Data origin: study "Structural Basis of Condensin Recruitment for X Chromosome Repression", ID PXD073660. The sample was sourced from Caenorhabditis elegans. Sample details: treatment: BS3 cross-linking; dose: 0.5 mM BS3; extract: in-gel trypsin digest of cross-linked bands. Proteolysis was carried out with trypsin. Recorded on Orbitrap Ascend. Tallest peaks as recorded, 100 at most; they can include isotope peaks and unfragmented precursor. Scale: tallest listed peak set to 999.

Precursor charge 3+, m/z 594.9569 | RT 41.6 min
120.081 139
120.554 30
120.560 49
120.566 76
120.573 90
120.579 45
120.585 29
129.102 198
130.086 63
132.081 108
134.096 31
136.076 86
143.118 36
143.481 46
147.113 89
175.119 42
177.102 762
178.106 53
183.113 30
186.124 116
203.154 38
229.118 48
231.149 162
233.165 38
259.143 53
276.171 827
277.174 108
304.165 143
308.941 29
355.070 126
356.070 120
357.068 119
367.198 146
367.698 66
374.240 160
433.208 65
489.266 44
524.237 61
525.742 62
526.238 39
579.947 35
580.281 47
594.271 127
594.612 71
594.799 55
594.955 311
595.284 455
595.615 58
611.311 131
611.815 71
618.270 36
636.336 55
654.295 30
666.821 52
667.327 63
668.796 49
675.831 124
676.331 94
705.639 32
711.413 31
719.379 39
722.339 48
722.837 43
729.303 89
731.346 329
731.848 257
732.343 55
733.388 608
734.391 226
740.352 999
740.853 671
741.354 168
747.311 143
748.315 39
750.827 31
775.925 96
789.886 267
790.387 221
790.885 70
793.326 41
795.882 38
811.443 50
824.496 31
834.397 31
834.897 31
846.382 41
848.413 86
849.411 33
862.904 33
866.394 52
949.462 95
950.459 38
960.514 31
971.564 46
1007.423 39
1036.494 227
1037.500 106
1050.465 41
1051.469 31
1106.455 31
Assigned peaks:
| m/z | ion |
|---|---|
| 120.08 | F immonium |
| 129.10 | y1-H2O |
| 130.09 | y1-NH3 |
| 147.11 | y1 |
| 177.10 | a1 |
| 178.11 | a1 iso1 |
| 186.12 | int. GK |
| 229.12 | int. VE |
| 276.17 | a2 |
| 277.17 | a2 iso1 |
| 304.17 | b2 |
| 367.20 | y7^2+ |
| 367.70 | y7^2+ iso1 |
| 374.24 | y4 |
| 433.21 | b3 |
| 489.27 | y5 |
| 525.74 | b9^2+ |
| 526.24 | b9^2+ iso1 |
| 594.96 | precursor^3+ |
| 595.28 | precursor^3+ iso1 |
| 595.62 | precursor^3+ iso2 |
| 611.31 | y12^2+ |
| 611.82 | y12^2+ iso1 |
| 636.34 | y6 |
| 666.82 | y13-H2O^2+ |
| 667.33 | y13-H2O^2+ iso1 |
| 675.83 | y13^2+ |
| 676.33 | y13^2+ iso1 |
| 731.35 | y14-H2O^2+ |
| 731.85 | y14-H2O^2+ iso1 |
| 732.34 | y14-H2O^2+ iso2 |
| 733.39 | y7 |
| 734.39 | y7 iso1 |
| 740.35 | y14^2+ |
| 740.85 | y14^2+ iso1 |
| 741.35 | y14^2+ iso2 |
| 789.89 | y15^2+ |
| 790.39 | y15^2+ iso1 |
| 790.89 | y15^2+ iso2 |
| 834.40 | b7 |
| 848.41 | y8 |
| 849.41 | y8 iso1 |
| 949.46 | y9 |
| 950.46 | y9 iso1 |
| 1036.49 | y10 |
| 1037.50 | y10 iso1 |
| 1050.47 | b9 |
| 1051.47 | b9 iso1 |
Potential peptides:
1) (cam)-FVEEGKSTDPFDGGIK (prob. 80%)